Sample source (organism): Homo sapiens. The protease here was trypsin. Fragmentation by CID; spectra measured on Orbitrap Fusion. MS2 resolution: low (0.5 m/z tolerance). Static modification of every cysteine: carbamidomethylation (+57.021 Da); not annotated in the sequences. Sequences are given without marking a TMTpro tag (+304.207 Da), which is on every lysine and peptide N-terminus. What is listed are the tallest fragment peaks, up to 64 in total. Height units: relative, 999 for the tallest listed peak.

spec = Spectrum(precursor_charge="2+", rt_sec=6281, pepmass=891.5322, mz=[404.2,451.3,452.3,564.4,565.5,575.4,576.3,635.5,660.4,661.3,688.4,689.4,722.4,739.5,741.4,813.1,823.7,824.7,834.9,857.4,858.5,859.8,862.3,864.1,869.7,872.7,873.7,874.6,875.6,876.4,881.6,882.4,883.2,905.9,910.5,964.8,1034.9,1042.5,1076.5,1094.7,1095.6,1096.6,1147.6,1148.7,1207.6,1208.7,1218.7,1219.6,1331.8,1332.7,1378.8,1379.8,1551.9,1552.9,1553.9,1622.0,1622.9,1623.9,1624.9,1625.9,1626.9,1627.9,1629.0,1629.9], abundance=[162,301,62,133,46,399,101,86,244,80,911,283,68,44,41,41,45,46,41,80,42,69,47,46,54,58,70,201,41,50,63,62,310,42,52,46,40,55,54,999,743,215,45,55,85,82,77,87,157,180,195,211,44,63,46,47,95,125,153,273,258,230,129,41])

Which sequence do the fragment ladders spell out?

Since the precursor at m/z 891.5322 has charge 2+, its neutral mass is 1781.050 Da.

y-ion ladder, read starting at the C-terminus, from H2O plus a proton (19.018):
y1 451.3: +432.3 = K(+304.21)
y2 564.4: +113.1 = L/I
y3 635.5: +71.1 = A
y4 722.4: +86.9 = S
y5 823.7: +101.3 = T
y6 910.5: +86.8 = S
y8 1094.7: +184.2 = a gap that fits A + L/I, or P + S (order open)
y9 1207.6: +112.9 = L/I
y11 1378.8: +171.2 = a gap that fits G + N (order open)
From the last y ion to the intact peptide (MH+): 403.3 = V with the terminal +304.21

b ladder from the N-terminus, baseline proton = 1.007:
b1 404.2: +403.2 = V with the terminal +304.21
b3 575.4: +171.2 = a gap that fits G + N (order open)
b4 688.4: +113.0 = L/I
b6 872.7: +184.3 = a gap that fits A + L/I, or P + S (order open)
b ion 1147.6: +274.9 = a gap that fits C(+57.02) + D, or F + Q, or M(+15.99) + Q (order open)
b ion 1218.7: +71.1 = A
b ion 1331.8: +113.1 = L/I
Interval from the last b ion to the full peptide (MH+ less H2O): 432.2 = K(+304.21)

Putting the steps together: V[171.2]L[184.3]STSALK. This is not a full sequence. L stands for leucine or isoleucine, which have the same mass.

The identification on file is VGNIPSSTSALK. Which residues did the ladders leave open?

The gap of 171.2 is GN, calculated 171.064.
The gap of 184.3 is PS, calculated 184.085.
Its calculated mass is 1781.054 Da, and the precursor gives 1781.050.

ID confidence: 0.99
Labelled peaks: 404.2 -> b1, 451.3 -> y1, 452.3 -> y1 isotope, 564.4 -> y2, 565.5 -> y2 isotope, 575.4 -> b3, 576.3 -> b3 isotope, 635.5 -> y3, 660.4 -> a4, 688.4 -> b4, 689.4 -> b4 isotope, 722.4 -> y4, 823.7 -> y5, 872.7 -> b6, 910.5 -> y6, 1042.5 -> b8-18, 1076.5 -> y8-18, 1094.7 -> y8, 1095.6 -> y8 isotope, 1147.6 -> b9, 1207.6 -> y9, 1218.7 -> b10, 1331.8 -> b11, 1378.8 -> y11, 1379.8 -> y11 isotope